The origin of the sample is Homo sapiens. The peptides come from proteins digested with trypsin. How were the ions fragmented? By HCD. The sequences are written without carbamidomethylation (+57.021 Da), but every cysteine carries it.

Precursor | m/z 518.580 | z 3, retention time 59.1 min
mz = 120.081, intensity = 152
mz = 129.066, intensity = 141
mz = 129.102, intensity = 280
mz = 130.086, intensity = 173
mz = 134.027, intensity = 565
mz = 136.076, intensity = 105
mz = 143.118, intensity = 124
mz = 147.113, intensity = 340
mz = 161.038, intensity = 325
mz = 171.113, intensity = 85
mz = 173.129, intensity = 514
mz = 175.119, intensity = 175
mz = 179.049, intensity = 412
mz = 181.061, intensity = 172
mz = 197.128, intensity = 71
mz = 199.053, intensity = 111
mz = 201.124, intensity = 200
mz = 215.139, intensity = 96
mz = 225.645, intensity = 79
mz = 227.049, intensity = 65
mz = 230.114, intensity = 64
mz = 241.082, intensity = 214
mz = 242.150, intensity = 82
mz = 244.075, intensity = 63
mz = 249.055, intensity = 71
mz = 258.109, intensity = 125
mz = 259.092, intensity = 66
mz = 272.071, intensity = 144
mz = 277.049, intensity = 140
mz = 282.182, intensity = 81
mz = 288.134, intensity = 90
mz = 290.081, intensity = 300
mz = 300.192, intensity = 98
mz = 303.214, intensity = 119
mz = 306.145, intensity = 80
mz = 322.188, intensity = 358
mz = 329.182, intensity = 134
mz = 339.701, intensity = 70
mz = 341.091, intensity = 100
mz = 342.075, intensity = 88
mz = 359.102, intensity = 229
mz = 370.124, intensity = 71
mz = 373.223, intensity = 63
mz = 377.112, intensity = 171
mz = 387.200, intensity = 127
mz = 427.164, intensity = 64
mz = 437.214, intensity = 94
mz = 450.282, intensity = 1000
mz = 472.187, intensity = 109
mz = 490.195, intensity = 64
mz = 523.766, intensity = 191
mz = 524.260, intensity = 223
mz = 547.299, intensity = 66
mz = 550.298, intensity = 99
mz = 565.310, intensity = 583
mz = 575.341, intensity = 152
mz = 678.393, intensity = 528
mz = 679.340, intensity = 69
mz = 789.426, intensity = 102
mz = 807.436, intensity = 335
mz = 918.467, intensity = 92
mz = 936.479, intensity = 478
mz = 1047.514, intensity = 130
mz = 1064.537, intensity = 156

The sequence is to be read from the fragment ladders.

The precursor appears at m/z 518.580 with charge 3+; its neutral mass is 1552.718 Da.

The y ladder begins at 19.018 (water plus a proton) and is read from the C-terminus:
y1 147.113: +128.095 = K
y2 303.214: +156.101 = R
y3 450.282: +147.068 = F
y4 565.310: +115.028 = D
y5 678.393: +113.083 = L/I
y6 807.436: +129.043 = E
y7 936.479: +129.043 = E
y8 1064.537: +128.058 = Q
Going from the last y ion to the whole peptide (MH+): 489.19 = an unassigned stretch

Stepping through the b ions from the N-terminus, beginning from a proton (1.007):
b2 290.081: +289.074 = perhaps C(+57.02) + E (order unknown)
b3 377.112: +87.031 = S
b4 490.195: +113.083 = L/I

Partial sequence: [gap 289.074]SLQEELDFRK. Each L may be isoleucine.

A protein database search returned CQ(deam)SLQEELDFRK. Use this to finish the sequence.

Gap 289.074 -> C(cam)Q(deam) (289.073)
Calculated mass 1552.719 Da; observed 1552.718 Da.

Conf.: very high, 99%
Peak assignments:
m/z 450.28: y3
m/z 565.31: y4
m/z 678.39: y5
m/z 173.13: SL-CO internal
m/z 936.48: y7
m/z 147.11: y1
m/z 807.44: y6
m/z 290.08: b2
m/z 129.10: y1-H2O
m/z 359.10: b3-H2O
m/z 524.26: y8-NH3++
m/z 241.08: EE-H2O internal
m/z 201.12: SL internal
m/z 523.77: y8-H2O++
m/z 130.09: y1-NH3
m/z 377.11: b3
m/z 1064.54: y8
m/z 120.08: imm F
m/z 272.07: b2-H2O
m/z 329.18: SLQ internal
m/z 1047.51: y8-NH3
m/z 258.11: QE internal
m/z 303.21: y2
m/z 472.19: b4-H2O
m/z 789.43: y6-H2O
m/z 918.47: y7-H2O
m/z 242.15: LQ internal
m/z 225.65: y3++
m/z 339.70: y5++
m/z 259.09: EE internal
m/z 547.30: y4-H2O
m/z 490.20: b4
m/z 230.11: QE-CO internal